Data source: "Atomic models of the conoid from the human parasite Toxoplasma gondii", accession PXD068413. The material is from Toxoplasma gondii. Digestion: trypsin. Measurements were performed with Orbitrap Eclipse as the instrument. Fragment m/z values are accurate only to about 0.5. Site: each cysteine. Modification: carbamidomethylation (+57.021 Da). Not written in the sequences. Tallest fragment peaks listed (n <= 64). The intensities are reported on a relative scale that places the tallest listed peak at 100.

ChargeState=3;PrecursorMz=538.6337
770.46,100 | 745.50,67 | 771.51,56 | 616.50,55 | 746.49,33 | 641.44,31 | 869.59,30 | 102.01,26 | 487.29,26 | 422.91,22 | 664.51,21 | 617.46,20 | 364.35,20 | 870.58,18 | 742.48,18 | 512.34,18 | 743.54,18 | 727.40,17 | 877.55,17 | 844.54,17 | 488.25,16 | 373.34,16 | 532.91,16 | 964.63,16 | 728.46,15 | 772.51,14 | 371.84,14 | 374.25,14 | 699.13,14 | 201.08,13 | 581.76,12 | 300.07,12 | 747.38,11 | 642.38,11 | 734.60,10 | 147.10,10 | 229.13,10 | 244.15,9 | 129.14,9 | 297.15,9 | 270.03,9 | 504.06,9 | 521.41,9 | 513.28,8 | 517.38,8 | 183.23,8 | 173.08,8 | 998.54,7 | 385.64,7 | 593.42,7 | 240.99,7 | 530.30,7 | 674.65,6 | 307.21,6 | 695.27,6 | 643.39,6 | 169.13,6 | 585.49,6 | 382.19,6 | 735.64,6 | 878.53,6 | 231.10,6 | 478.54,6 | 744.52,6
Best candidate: LRLEEEVEELRAK
Estimated probability: 99%
Formula: C69H120N20O24 | Monoisotopic mass: 1612.8784 Da | Share of listed intensity explained: 57% | Bond coverage: 7 of 12 | From protein: Uncharacterized protein (TGME49_234250, S8ETW5) | Protein positions: 725-737 | Observed mass: 1612.879 Da | Order not fixed by the main ion series: L1-E4, E9-R11
Peak identities:
y1-H2O: 129.14
y1: 147.10
y6-H2O(2+): 364.35
y6(2+): 373.34
b6(2+): 385.64
y7(2+): 422.91
y8(2+) or y4: 487.29
b4: 512.34
b4 13C: 513.28
parent-H2O(3+): 532.91
y5 or y10(2+): 616.50
b5: 641.44
b5 13C: 642.38
b11(2+): 699.13
b12(2+): 734.60
y6: 745.50
y6 13C: 746.49
b6: 770.46
b6 13C: 771.51
y7: 844.54
b7: 869.59
b7 13C: 870.58
b8: 998.54